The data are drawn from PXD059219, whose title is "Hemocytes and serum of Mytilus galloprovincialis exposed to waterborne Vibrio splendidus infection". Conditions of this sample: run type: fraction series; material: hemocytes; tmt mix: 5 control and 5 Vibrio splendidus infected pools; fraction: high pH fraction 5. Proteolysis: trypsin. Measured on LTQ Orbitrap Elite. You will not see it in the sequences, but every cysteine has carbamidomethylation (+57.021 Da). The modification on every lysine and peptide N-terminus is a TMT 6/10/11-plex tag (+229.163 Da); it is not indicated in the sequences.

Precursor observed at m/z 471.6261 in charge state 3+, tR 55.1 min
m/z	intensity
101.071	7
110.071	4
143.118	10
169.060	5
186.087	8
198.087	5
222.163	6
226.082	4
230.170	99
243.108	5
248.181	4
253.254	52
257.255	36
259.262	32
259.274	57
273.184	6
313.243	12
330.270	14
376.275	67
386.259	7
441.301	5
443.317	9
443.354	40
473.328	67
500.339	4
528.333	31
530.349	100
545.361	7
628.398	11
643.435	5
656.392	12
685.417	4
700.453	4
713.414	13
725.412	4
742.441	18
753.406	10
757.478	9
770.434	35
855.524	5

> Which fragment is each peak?
y(1) at 376.275 | y(4) at 700.453 | y(5) at 757.478 | b(3) at 528.333 | b(4) at 656.392 | b(5) at 713.414 | a(3) at 500.339 | a(4) at 628.398 | a(5) at 685.417 | imm(Q) at 101.071 | cleaved tag at 230.170

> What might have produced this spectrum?
ANLQGQPVK
Conf.: highly likely, 95%

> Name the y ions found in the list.
y1, y4 and y5.

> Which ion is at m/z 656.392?
m/z 656.392 is identified as b(4), representing the first 4 residues (ANLQ), charge 1+.

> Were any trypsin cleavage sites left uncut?
Zero.